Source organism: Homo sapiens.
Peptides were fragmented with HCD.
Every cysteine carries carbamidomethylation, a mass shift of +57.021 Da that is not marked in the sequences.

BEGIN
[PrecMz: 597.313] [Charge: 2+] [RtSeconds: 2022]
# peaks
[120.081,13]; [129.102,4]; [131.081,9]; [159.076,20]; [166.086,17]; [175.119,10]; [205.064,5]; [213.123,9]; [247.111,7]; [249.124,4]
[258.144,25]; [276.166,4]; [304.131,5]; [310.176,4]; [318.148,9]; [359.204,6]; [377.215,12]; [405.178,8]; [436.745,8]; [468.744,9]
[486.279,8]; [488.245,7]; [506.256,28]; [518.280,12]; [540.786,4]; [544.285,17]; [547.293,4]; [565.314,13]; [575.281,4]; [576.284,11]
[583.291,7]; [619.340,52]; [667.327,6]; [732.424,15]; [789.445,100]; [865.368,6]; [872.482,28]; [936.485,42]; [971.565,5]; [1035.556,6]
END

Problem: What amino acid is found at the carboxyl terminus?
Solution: Residue: arginine (R).

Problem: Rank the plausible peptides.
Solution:
  SAVM[Oxidation]GLIETTR (0.99)

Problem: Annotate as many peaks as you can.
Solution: 131.081 [a(2)]; 159.076 [b(2)]; 175.119 [y(1)]; 205.064 [internal M[Oxidation]G]; 247.111 [internal VM[Oxidation]]; 258.144 [b(3)]; 276.166 [y(2)]; 304.131 [internal VM[Oxidation]G]; 310.176 [y(5)++]; 318.148 [internal AVM[Oxidation]]; 359.204 [y(3)-H2O]; 377.215 [y(3)]; 405.178 [b(4)]; 436.745 [y(8)-CH4SO++]; 468.744 [y(8)++]; 486.279 [y(9)-CH4SO++]; 488.245 [y(4)-H2O]; 506.256 [y(4)]; 518.280 [y(9)++]; 547.293 [a(6)]; 565.314 [parent-CH4SO++]; 575.281 [b(6)]; 619.340 [y(5)]; 732.424 [y(6)]; 789.445 [y(7)]; 872.482 [y(8)-CH4SO]; 936.485 [y(8)]; 1035.556 [y(9)]

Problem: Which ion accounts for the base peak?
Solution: The peak at m/z 789.445 comes from y(7), that is, the last 7 residues (GLIETTR), charge 1+.

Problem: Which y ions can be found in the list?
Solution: y1, y2, y3, y4, y5, y6, y7, y8 and y9.

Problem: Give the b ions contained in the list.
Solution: b2, b3, b4 and b6.